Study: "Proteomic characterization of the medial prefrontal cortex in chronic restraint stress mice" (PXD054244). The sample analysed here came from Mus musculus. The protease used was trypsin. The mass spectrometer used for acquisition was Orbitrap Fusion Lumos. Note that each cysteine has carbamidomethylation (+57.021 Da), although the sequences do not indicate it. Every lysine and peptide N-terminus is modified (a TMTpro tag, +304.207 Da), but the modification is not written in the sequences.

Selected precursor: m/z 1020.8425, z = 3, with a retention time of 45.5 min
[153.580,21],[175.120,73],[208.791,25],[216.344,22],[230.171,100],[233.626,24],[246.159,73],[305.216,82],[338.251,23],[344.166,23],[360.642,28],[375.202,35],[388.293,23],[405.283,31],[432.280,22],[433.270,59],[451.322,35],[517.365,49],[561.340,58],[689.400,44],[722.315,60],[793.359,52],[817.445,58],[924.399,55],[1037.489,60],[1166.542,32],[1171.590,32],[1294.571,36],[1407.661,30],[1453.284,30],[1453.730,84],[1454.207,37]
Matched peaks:
y1 +R 175.120
y2 +A 246.159
y3 +E 375.202
y6 +SME 722.315
y7 +A 793.359
y8 +M 924.399
y9 +L 1037.489
y10 +E 1166.542
y11 +Q 1294.571
b1 +Q 433.270
b2 +Q 561.340
b3 +Q 689.400
b4 +Q 817.445
a1 405.283
tag ion 305.216
Putative peptide: QQQQMEQEKQELMASMEEAR (very high, 99%)
PTMs: only the fixed ones | Elemental formula: C113[13C]14H212N32[15N]4O44S3 | Theoretical neutral mass: 3059.4971 Da | Precursor error: +2.8 ppm | Matched intensity: 57% | Cleavages seen: 13 of 19 | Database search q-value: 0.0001 | Protein match: Plectin (Plec, Q9QXS1) | Stretches of unproven order: M5-K9, S15-E17